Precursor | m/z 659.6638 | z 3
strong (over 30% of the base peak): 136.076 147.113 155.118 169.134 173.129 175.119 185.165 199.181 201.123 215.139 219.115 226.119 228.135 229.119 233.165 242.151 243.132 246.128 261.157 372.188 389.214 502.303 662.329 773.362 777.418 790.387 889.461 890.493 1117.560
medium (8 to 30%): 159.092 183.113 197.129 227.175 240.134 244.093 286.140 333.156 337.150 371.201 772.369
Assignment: GDLENAFLN(+0.98)LVQC(+57.02)IQNK
Estimated probability: 0.90
Runners-up: GDLEN(+0.98)AFLNLVQC(+57.02)IQNK 0.10
Localization is not certain.
Elemental formula: C85H137N23O29S
Monoisotopic mass: 1975.9673 Da
Precursor error: +1.1 ppm
Share of listed intensity explained: 39%
Backbone bonds with an ion: 9 of 16
From protein: Annexin A2 (ANXA2, P07355)
Residues: 250-266
Species: Homo sapiens
Measured neutral mass: 1975.970 Da
Marked peaks, taking the likeliest candidate:
147.113  y1
261.157  y2
286.140  b3
333.156  internal-NAF
372.188  y3-17
389.214  y3
502.303  y4
662.329  y5
773.362  y6-17
790.387  y6
889.461  y7
1117.560  y9

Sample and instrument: The analysed material came from Homo sapiens. The sample: material: cell line; strain: OVCAR3. Proteins were cut into peptides with trypsin. Peptides were fragmented with HCD.